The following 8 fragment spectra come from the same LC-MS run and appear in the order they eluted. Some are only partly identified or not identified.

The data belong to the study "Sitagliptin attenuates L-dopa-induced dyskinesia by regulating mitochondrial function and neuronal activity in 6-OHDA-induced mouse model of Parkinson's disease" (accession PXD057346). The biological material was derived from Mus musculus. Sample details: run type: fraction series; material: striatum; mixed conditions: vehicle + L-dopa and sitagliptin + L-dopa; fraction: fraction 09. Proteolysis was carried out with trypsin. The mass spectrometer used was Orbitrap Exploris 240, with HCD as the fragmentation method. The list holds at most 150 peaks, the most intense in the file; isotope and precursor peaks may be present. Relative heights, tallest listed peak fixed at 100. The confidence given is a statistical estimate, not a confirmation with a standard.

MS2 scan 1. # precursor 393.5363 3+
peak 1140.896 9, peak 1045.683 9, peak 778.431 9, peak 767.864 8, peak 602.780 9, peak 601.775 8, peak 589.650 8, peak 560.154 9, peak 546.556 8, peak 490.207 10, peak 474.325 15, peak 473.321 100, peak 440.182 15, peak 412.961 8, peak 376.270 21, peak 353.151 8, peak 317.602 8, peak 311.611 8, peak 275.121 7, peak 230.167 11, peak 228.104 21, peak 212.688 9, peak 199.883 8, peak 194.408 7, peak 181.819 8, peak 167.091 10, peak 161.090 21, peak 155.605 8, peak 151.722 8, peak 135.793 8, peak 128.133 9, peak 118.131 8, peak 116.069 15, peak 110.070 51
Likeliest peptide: (ac)-MC(cam)TALSPK(tmt)
ID confidence: strong
Modified residues: acetylation on the N-terminus, carbamidomethylation on C2 and a TMT 6/10/11-plex tag on K8
Molecular formula: C47[13C]4H88N11[15N]O15S2
Explained intensity: 30%
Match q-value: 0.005
Neutral mass: 1177.587 Da
Annotation:
m/z 376.27: y1 +K(tmt)
m/z 473.32: y2 +P
m/z 128.13: tag reporter
m/z 474.33: y2 M+1

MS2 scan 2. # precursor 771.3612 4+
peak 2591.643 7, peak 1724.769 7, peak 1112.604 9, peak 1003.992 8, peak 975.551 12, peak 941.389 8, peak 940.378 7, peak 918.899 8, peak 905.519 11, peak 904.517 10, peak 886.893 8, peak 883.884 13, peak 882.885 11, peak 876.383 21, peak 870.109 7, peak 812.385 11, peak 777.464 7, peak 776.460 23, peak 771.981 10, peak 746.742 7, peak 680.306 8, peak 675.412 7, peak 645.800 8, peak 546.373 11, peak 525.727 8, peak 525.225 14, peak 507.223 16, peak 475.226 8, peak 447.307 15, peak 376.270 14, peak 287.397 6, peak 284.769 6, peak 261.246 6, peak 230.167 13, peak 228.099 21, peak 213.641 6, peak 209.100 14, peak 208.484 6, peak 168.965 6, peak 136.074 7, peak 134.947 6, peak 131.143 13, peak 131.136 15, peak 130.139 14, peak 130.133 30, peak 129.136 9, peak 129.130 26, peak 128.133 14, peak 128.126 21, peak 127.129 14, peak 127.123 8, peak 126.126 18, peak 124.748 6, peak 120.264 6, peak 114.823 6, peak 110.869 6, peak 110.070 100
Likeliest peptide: (tmt)-SEM(ox)EM(ox)AHLYSLC(cam)DAAHAQTEVAK(tmt)
ID confidence: strong
Modified residues: a TMT 6/10/11-plex tag on the N-terminus, oxidation on M3, oxidation on M5, carbamidomethylation on C12 and a TMT 6/10/11-plex tag on K23
Molecular formula: C124[13C]8H210N32[15N]2O44S3
Explained intensity: 65%
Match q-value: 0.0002
Neutral mass: 3081.416 Da
Annotation:
m/z 376.27: y1 +K(tmt)
m/z 447.31: y2 +A
m/z 546.37: y3 +V
m/z 675.41: y4 +E
m/z 776.46: y5 +T
m/z 904.52: y6 +Q
m/z 975.55: y7 +A
m/z 1112.60: y8 +H
m/z 940.38: b6
m/z 876.38: b6-CH4SO
m/z 941.39: b14-H2O++
m/z 209.10: internal-AH
m/z 110.07: imm H
m/z 136.07: imm Y
m/z 230.17: intact tag
m/z 126.13: tag reporter
m/z 127.12: tag reporter
m/z 127.13: tag reporter
m/z 128.13: tag reporter
m/z 128.13: tag reporter
m/z 129.13: tag reporter
m/z 129.14: tag reporter
m/z 130.13: tag reporter
m/z 130.14: tag reporter
m/z 131.14: tag reporter
m/z 131.14: tag reporter
m/z 777.46: y5 M+1
m/z 905.52: y6 M+1

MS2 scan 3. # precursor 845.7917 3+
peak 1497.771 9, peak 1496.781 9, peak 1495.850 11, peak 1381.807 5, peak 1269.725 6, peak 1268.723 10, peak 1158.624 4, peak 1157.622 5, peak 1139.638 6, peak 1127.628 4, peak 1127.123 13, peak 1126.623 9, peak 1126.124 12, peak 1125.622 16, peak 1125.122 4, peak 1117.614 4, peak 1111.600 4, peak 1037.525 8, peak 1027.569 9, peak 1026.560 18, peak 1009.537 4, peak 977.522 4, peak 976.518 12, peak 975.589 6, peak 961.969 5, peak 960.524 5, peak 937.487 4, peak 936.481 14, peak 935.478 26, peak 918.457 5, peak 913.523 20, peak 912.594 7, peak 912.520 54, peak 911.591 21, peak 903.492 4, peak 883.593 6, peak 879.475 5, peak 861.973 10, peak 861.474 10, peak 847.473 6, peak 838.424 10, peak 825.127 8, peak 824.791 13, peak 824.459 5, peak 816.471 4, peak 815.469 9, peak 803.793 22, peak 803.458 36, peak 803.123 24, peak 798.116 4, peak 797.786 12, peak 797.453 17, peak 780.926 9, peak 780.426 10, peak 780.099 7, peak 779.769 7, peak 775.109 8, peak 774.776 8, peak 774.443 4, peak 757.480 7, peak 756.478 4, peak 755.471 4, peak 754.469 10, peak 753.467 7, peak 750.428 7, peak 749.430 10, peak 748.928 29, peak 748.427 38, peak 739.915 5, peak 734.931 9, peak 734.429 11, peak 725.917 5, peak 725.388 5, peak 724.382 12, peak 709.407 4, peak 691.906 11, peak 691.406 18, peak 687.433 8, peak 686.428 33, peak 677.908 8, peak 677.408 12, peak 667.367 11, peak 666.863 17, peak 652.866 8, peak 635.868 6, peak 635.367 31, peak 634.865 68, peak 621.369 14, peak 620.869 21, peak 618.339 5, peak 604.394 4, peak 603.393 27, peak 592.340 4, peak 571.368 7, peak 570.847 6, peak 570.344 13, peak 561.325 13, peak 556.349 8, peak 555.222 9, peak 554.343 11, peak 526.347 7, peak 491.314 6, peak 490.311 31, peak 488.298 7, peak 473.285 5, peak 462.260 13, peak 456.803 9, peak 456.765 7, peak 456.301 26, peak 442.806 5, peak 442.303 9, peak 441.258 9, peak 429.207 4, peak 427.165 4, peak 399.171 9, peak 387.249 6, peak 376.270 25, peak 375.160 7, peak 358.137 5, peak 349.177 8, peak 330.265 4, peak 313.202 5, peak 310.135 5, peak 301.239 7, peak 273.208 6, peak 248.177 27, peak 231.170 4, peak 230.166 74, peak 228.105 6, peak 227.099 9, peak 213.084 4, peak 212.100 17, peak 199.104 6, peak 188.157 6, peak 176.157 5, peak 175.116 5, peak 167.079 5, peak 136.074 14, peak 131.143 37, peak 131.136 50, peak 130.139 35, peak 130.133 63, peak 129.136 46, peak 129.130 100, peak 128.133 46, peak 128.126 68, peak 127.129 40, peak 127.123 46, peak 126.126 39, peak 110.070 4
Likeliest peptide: (tmt)-M(ox)QLK(tmt)PMEINPEM(ox)LNK(tmt)
ID confidence: weak
Alternative assignments: (tmt)-M(ox)QLK(tmt)PM(ox)EINPEMLNK(tmt), very weak
Neutral mass: 2534.353 Da
Annotation (best match):
m/z 376.27: y1 +K(tmt)
m/z 490.31: y2 +N
m/z 603.39: y3 +L
m/z 879.48: y5 +EM(ox)
m/z 976.52: y6 +P
m/z 618.34: b3 +(tmt)-M(ox)QL
m/z 975.59: b4 +K(tmt)
m/z 488.30: b4++
m/z 666.86: b7++ +PME
m/z 473.29: y2-NH3
m/z 686.43: y4-CH4SO
m/z 815.47: y5-CH4SO
m/z 912.52: y6-CH4SO
m/z 1026.56: y7-CH4SO
m/z 1139.64: y8-CH4SO
m/z 1496.78: y11-CH4SO
m/z 441.26: b2-CH4SO
m/z 554.34: b3-CH4SO
m/z 911.59: b4-CH4SO
m/z 1268.72: b7-CH4SO
m/z 1381.81: b8-CH4SO
m/z 1495.85: b9-CH4SO
m/z 824.46: prec-CH4SO+++
m/z 230.17: intact tag
m/z 126.13: tag reporter
m/z 127.12: tag reporter
m/z 127.13: tag reporter
m/z 128.13: tag reporter
m/z 128.13: tag reporter
m/z 129.13: tag reporter
m/z 129.14: tag reporter
m/z 130.13: tag reporter
m/z 130.14: tag reporter
m/z 131.14: tag reporter
m/z 131.14: tag reporter
m/z 231.17: intact tag M+1
m/z 491.31: y2 M+1
m/z 604.39: y3 M+1
m/z 667.37: b7++ M+1
m/z 687.43: y4-CH4SO M+1
m/z 816.47: y5-CH4SO M+1
m/z 824.79: prec-CH4SO+++ M+1
m/z 825.13: prec-CH4SO+++ M+2
m/z 912.59: b4-CH4SO M+1
m/z 913.52: y6-CH4SO M+1
m/z 977.52: y6 M+1
m/z 1027.57: y7-CH4SO M+1
m/z 1269.73: b7-CH4SO M+1

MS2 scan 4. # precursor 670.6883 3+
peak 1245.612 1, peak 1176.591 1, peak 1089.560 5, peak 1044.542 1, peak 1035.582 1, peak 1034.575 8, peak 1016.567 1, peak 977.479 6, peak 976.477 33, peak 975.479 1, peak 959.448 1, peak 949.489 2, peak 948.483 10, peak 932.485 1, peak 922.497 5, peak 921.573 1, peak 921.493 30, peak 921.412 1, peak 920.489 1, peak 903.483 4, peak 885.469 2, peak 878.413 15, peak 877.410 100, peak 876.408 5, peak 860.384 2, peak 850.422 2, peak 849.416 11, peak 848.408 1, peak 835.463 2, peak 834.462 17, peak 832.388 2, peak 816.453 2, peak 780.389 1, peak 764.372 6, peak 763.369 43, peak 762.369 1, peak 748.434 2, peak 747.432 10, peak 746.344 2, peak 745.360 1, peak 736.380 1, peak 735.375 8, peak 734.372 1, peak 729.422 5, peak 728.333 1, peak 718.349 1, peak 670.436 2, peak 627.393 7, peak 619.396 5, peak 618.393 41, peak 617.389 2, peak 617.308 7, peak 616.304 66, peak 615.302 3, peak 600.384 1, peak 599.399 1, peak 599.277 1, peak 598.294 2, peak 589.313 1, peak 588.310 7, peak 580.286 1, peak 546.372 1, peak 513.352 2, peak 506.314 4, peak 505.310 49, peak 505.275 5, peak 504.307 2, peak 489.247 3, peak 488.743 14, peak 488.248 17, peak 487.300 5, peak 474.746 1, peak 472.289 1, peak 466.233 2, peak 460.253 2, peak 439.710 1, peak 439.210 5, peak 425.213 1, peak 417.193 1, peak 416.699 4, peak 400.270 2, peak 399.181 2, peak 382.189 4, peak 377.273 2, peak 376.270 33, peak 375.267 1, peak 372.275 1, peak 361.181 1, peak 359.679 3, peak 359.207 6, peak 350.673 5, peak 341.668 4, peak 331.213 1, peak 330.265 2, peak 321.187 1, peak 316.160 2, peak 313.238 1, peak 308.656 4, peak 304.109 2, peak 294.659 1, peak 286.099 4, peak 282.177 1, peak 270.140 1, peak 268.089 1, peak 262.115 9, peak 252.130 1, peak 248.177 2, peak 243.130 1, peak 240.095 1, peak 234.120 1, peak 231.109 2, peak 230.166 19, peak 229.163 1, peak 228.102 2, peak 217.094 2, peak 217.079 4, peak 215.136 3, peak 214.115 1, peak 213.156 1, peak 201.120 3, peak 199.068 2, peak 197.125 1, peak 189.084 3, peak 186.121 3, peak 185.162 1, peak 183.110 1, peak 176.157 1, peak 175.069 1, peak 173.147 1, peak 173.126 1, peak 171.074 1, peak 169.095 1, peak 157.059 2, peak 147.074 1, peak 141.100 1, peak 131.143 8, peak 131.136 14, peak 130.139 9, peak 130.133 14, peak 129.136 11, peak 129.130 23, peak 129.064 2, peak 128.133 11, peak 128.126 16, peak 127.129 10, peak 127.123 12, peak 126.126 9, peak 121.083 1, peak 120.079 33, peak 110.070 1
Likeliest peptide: (tmt)-EEQFNVLSSELEK(tmt)
ID confidence: very strong
Modified residues: a TMT 6/10/11-plex tag on the N-terminus and a TMT 6/10/11-plex tag on K13
Molecular formula: C83[13C]8H146N18[15N]2O30
Explained intensity: 86%
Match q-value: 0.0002
Neutral mass: 2009.043 Da
Annotation:
m/z 376.27: y1 +K(tmt)
m/z 505.31: y2 +E
m/z 618.39: y3 +L
m/z 747.43: y4 +E
m/z 834.46: y5 +S
m/z 921.49: y6 +S
m/z 1034.58: y7 +L
m/z 359.21: b1 +(tmt)-E
m/z 488.25: b2 +E
m/z 616.30: b3 +Q
m/z 763.37: b4 +F
m/z 877.41: b5 +N
m/z 976.48: b6 +V
m/z 1089.56: b7 +L
m/z 1176.59: b8 +S
m/z 487.30: y2-H2O
m/z 600.38: y3-H2O
m/z 729.42: y4-H2O
m/z 816.45: y5-H2O
m/z 903.48: y6-H2O
m/z 1016.57: y7-H2O
m/z 598.29: b3-H2O
m/z 599.28: b3-NH3
m/z 745.36: b4-H2O
m/z 746.34: b4-NH3
m/z 860.38: b5-NH3
m/z 959.45: b6-NH3
m/z 1245.61: b9-H2O
m/z 331.21: a1
m/z 460.25: a2
m/z 588.31: a3
m/z 735.38: a4
m/z 849.42: a5
m/z 948.48: a6
m/z 147.07: internal-SS-CO
m/z 157.06: internal-SS-H2O
m/z 173.13: internal-LS-CO
m/z 175.07: internal-SS
m/z 183.11: internal-LS-H2O
m/z 185.16: internal-VL-CO
m/z 186.12: internal-NV-CO
m/z 189.08: internal-SE-CO
m/z 199.07: internal-SE-H2O
m/z 201.12: internal-LS
m/z 213.16: internal-VL
m/z 214.12: internal-NV
m/z 215.14: internal-EL-CO
m/z 217.08: internal-SE
m/z 234.12: internal-FN-CO
m/z 243.13: internal-EL
m/z 262.12: internal-FN
m/z 286.10: internal-SSE-H2O
m/z 304.11: internal-SSE
m/z 361.18: internal-FNV
m/z 417.19: internal-LSSE
m/z 120.08: imm F
m/z 230.17: intact tag
m/z 126.13: tag reporter
m/z 127.12: tag reporter
m/z 127.13: tag reporter
m/z 128.13: tag reporter
m/z 128.13: tag reporter
m/z 129.13: tag reporter
m/z 129.14: tag reporter
m/z 130.13: tag reporter
m/z 130.14: tag reporter
m/z 131.14: tag reporter
m/z 131.14: tag reporter
m/z 121.08: imm F M+1
m/z 377.27: y1 M+1
m/z 489.25: b2 M+1
m/z 506.31: y2 M+1
m/z 589.31: a3 M+1
m/z 617.31: b3 M+1
m/z 619.40: y3 M+1
m/z 736.38: a4 M+1
m/z 748.43: y4 M+1
m/z 764.37: b4 M+1
m/z 835.46: y5 M+1
m/z 850.42: a5 M+1
m/z 878.41: b5 M+1
m/z 922.50: y6 M+1
m/z 949.49: a6 M+1
m/z 977.48: b6 M+1
m/z 1035.58: y7 M+1

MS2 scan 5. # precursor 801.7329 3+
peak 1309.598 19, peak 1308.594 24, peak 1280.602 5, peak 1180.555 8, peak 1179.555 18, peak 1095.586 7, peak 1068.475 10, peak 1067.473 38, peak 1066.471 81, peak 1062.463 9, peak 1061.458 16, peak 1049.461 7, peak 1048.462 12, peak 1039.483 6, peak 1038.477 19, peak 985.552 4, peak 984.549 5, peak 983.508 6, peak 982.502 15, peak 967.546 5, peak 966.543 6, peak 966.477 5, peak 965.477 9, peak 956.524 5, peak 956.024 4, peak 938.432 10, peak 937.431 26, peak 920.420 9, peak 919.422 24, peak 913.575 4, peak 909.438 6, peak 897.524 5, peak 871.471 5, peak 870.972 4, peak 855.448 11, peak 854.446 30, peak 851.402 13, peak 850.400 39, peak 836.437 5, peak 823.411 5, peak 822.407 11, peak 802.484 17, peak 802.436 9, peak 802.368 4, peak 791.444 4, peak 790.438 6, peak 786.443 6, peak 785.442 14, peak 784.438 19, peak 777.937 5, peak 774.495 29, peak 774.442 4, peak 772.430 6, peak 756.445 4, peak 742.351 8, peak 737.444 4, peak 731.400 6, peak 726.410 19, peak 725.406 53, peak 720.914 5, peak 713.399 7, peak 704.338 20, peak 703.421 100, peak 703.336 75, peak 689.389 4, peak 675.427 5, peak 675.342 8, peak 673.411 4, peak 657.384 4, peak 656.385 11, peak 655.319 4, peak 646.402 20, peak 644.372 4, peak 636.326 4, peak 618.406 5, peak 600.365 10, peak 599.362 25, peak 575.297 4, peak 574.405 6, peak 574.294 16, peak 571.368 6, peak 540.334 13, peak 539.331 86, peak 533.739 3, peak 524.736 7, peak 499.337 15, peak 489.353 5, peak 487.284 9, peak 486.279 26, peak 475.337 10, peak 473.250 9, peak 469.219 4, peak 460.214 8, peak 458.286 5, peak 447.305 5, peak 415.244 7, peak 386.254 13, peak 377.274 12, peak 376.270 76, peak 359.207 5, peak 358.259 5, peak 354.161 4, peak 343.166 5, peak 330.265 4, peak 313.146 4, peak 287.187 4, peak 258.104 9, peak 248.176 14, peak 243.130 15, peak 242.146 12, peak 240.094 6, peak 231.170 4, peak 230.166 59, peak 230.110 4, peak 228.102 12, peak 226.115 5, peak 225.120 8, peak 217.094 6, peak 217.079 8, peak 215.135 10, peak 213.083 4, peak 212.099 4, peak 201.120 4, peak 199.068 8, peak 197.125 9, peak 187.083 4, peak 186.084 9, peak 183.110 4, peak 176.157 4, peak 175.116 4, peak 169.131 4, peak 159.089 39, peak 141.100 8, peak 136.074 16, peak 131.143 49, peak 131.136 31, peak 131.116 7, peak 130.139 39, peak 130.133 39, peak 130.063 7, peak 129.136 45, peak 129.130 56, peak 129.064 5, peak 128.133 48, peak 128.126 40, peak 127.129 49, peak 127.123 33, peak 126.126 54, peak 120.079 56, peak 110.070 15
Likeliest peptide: (tmt)-ENTEFSELELQEWYK(tmt)
ID confidence: very strong
Modified residues: a TMT 6/10/11-plex tag on the N-terminus and a TMT 6/10/11-plex tag on K15
Molecular formula: C104[13C]8H165N21[15N]2O35
Explained intensity: 70%
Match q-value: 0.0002
Neutral mass: 2402.177 Da
Annotation:
m/z 376.27: y1 +K(tmt)
m/z 539.33: y2 +Y
m/z 725.41: y3 +W
m/z 854.45: y4 +E
m/z 982.50: y5 +Q
m/z 1095.59: y6 +L
m/z 359.21: b1 +(tmt)-E
m/z 473.25: b2 +N
m/z 574.29: b3 +T
m/z 703.34: b4 +E
m/z 850.40: b5 +F
m/z 937.43: b6 +S
m/z 1066.47: b7 +E
m/z 1179.56: b8 +L
m/z 1308.59: b9 +E
m/z 358.26: y1-H2O
m/z 836.44: y4-H2O
m/z 965.48: y5-NH3
m/z 919.42: b6-H2O
m/z 1048.46: b7-H2O
m/z 675.34: a4
m/z 822.41: a5
m/z 909.44: a6
m/z 1038.48: a7
m/z 1280.60: a9
m/z 199.07: internal-SE-H2O
m/z 215.14: internal-EL-CO
m/z 217.08: internal-SE
m/z 225.12: internal-EL-H2O
m/z 230.11: internal-QE-CO
m/z 240.09: internal-QE-H2O
m/z 242.15: internal-LQ
m/z 243.13: internal-EL
m/z 258.10: internal-QE
m/z 120.08: imm F
m/z 136.07: imm Y
m/z 159.09: imm W
m/z 230.17: intact tag
m/z 126.13: tag reporter
m/z 127.12: tag reporter
m/z 127.13: tag reporter
m/z 128.13: tag reporter
m/z 128.13: tag reporter
m/z 129.13: tag reporter
m/z 129.14: tag reporter
m/z 130.13: tag reporter
m/z 130.14: tag reporter
m/z 131.14: tag reporter
m/z 131.14: tag reporter
m/z 231.17: intact tag M+1
m/z 377.27: y1 M+1
m/z 540.33: y2 M+1
m/z 575.30: b3 M+1
m/z 704.34: b4 M+1
m/z 726.41: y3 M+1
m/z 823.41: a5 M+1
m/z 851.40: b5 M+1
m/z 855.45: y4 M+1
m/z 920.42: b6-H2O M+1
m/z 938.43: b6 M+1
m/z 966.48: y5-NH3 M+1
m/z 983.51: y5 M+1
m/z 1039.48: a7 M+1
m/z 1049.46: b7-H2O M+1
m/z 1067.47: b7 M+1
m/z 1068.48: b7 M+2
m/z 1180.56: b8 M+1
m/z 1309.60: b9 M+1

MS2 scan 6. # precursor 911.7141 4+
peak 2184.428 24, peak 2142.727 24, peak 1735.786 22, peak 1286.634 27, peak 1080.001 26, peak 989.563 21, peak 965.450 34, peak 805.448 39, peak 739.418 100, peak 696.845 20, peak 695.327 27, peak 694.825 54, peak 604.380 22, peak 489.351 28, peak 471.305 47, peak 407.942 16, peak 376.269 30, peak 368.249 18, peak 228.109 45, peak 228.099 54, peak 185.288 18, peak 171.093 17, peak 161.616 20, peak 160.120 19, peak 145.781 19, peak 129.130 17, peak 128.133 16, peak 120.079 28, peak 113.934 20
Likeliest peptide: (tmt)-RSYSSSSGSLM(ox)PSLENLDLSQVAAISNDLK(tmt)
ID confidence: weak
Neutral mass: 3642.827 Da
Annotation:
m/z 376.27: y1 +K(tmt)
m/z 489.35: y2 +L
m/z 604.38: y3 +D
m/z 805.45: y5 +SN
m/z 989.56: y7 +AI
m/z 694.83: b11++
m/z 128.13: tag reporter
m/z 129.13: tag reporter
m/z 695.33: b11++ M+1

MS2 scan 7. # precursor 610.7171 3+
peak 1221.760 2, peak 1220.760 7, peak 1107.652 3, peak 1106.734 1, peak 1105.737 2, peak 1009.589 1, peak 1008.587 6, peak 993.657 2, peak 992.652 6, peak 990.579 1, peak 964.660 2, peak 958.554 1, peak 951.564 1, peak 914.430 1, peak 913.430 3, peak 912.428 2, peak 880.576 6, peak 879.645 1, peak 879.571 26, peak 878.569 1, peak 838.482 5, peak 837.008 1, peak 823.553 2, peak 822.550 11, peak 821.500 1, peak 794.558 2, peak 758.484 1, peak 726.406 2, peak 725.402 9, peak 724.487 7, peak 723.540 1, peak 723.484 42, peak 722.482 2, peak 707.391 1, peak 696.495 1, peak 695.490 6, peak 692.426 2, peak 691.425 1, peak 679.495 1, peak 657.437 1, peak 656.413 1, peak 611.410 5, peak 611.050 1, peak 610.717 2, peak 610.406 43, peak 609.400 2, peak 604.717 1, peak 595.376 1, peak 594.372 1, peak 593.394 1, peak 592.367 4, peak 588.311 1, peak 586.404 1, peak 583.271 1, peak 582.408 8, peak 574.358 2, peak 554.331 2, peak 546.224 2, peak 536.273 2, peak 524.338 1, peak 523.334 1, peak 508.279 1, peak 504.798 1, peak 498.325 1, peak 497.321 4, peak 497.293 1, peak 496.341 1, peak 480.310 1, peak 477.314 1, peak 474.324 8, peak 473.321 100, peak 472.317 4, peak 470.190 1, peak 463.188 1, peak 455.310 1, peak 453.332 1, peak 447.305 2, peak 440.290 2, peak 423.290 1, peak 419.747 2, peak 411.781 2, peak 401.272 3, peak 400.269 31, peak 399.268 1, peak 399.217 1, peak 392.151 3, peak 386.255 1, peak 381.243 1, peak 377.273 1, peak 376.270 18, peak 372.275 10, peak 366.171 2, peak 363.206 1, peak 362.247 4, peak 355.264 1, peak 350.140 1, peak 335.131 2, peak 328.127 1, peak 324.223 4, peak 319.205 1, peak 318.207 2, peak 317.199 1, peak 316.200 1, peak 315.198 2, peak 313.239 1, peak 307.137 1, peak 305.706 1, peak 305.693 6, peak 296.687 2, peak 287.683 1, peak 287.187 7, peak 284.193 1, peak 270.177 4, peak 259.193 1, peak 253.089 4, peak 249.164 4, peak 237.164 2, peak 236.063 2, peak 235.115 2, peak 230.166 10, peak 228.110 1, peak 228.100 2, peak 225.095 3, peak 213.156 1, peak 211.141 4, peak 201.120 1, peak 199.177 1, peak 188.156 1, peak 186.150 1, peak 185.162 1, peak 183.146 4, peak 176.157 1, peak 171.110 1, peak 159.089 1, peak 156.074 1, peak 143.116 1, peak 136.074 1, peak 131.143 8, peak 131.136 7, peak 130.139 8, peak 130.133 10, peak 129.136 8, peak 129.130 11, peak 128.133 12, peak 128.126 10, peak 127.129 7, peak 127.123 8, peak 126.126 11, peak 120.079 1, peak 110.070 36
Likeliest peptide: (tmt)-GIPILVGLLDHPK(tmt)
ID confidence: very strong
Modified residues: a TMT 6/10/11-plex tag on the N-terminus and a TMT 6/10/11-plex tag on K13
Molecular formula: C81[13C]8H150N18[15N]2O20
Explained intensity: 78%
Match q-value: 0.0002
Neutral mass: 1829.129 Da
Annotation:
m/z 376.27: y1 +K(tmt)
m/z 473.32: y2 +P
m/z 237.16: y2++
m/z 305.69: y3++ +H
m/z 725.40: y4 +D
m/z 363.21: y4++
m/z 838.48: y5 +L
m/z 419.75: y5++
m/z 951.56: y6 +L
m/z 1008.59: y7 +G
m/z 504.80: y7++
m/z 1107.65: y8 +V
m/z 554.33: y8++
m/z 287.19: b1 +(tmt)-G
m/z 400.27: b2 +I
m/z 497.32: b3 +P
m/z 723.48: b5 +IL
m/z 822.55: b6 +V
m/z 879.57: b7 +G
m/z 992.65: b8 +L
m/z 1105.74: b9 +L
m/z 1220.76: b10 +D
m/z 455.31: y2-H2O
m/z 592.37: y3-H2O
m/z 707.39: y4-H2O
m/z 990.58: y7-H2O
m/z 259.19: a1
m/z 372.28: a2
m/z 695.49: a5
m/z 794.56: a6
m/z 964.66: a8
m/z 604.72: prec-H2O+++
m/z 610.72: prec+++
m/z 143.12: internal-GL-CO
m/z 171.11: internal-GL
m/z 183.15: internal-IP-CO
m/z 185.16: internal-LV-CO
m/z 211.14: internal-IP
m/z 213.16: internal-LV
m/z 225.10: internal-DH-CO
m/z 235.12: internal-HP
m/z 253.09: internal-DH
m/z 270.18: internal-LVG
m/z 284.19: internal-GLL
m/z 324.22: internal-IPI
m/z 350.14: internal-DHP
m/z 366.17: internal-LDH
m/z 399.22: internal-GLLD
m/z 423.29: internal-PILV
m/z 480.31: internal-PILVG
m/z 593.39: internal-PILVGL
m/z 110.07: imm H
m/z 230.17: intact tag
m/z 126.13: tag reporter
m/z 127.12: tag reporter
m/z 127.13: tag reporter
m/z 128.13: tag reporter
m/z 128.13: tag reporter
m/z 129.13: tag reporter
m/z 129.14: tag reporter
m/z 130.13: tag reporter
m/z 130.14: tag reporter
m/z 131.14: tag reporter
m/z 131.14: tag reporter
m/z 377.27: y1 M+1
m/z 401.27: b2 M+1
m/z 474.32: y2 M+1
m/z 498.33: b3 M+1
m/z 611.05: prec+++ M+1
m/z 696.50: a5 M+1
m/z 724.49: b5 M+1
m/z 726.41: y4 M+1
m/z 823.55: b6 M+1
m/z 880.58: b7 M+1
m/z 993.66: b8 M+1
m/z 1009.59: y7 M+1
m/z 1106.73: b9 M+1
m/z 1221.76: b10 M+1

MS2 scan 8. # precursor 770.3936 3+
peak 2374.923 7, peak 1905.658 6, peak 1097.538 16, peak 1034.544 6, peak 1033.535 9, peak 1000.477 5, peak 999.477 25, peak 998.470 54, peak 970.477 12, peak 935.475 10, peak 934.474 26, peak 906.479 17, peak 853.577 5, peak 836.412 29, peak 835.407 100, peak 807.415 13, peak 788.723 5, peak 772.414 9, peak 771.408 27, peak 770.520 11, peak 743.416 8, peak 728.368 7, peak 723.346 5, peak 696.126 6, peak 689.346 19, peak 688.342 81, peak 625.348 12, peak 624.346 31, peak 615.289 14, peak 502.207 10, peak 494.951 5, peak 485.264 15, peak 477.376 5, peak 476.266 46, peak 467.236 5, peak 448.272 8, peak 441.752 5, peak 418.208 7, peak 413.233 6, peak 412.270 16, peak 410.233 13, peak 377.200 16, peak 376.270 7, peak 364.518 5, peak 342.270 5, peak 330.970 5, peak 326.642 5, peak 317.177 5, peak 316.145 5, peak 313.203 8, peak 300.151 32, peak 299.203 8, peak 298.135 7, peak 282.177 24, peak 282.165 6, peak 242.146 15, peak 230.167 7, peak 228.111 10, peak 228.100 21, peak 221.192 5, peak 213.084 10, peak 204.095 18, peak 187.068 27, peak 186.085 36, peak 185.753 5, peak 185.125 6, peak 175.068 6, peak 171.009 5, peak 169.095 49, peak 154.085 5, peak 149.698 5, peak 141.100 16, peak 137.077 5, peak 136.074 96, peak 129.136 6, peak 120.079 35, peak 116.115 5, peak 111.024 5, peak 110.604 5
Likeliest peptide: (tmt)-M(ox)VPDFYVDSIADLLPALQG
ID confidence: very strong
Modified residues: a TMT 6/10/11-plex tag on the N-terminus and oxidation on M1
Molecular formula: C103[13C]4H166N21[15N]O32S
Explained intensity: 80%
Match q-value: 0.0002
Neutral mass: 2308.159 Da
Annotation:
m/z 204.10: y2 +QG
m/z 317.18: y3 +L
m/z 485.26: y5 +PA
m/z 377.20: b1 +(tmt)-M(ox)
m/z 476.27: b2 +V
m/z 688.34: b4 +PD
m/z 835.41: b5 +F
m/z 998.47: b6 +Y
m/z 1097.54: b7 +V
m/z 186.09: y2-H2O
m/z 187.07: y2-NH3
m/z 300.15: y3-NH3
m/z 412.27: b2-CH4SO
m/z 624.35: b4-CH4SO
m/z 771.41: b5-CH4SO
m/z 934.47: b6-CH4SO
m/z 1033.54: b7-CH4SO
m/z 448.27: a2
m/z 807.42: a5
m/z 970.48: a6
m/z 141.10: internal-PA-CO
m/z 169.10: internal-PA
m/z 185.13: internal-IA
m/z 213.08: internal-PD
m/z 242.15: internal-LQ
m/z 282.18: internal-LPA
m/z 298.14: internal-DSI-H2O
m/z 316.15: internal-DSI
m/z 410.23: internal-PALQ
m/z 413.23: internal-IADL
m/z 120.08: imm F
m/z 136.07: imm Y
m/z 230.17: intact tag
m/z 129.14: tag reporter
m/z 137.08: imm Y M+1
m/z 625.35: b4-CH4SO M+1
m/z 689.35: b4 M+1
m/z 772.41: b5-CH4SO M+1
m/z 836.41: b5 M+1
m/z 935.48: b6-CH4SO M+1
m/z 999.48: b6 M+1
m/z 1000.48: b6 M+2
m/z 1034.54: b7-CH4SO M+1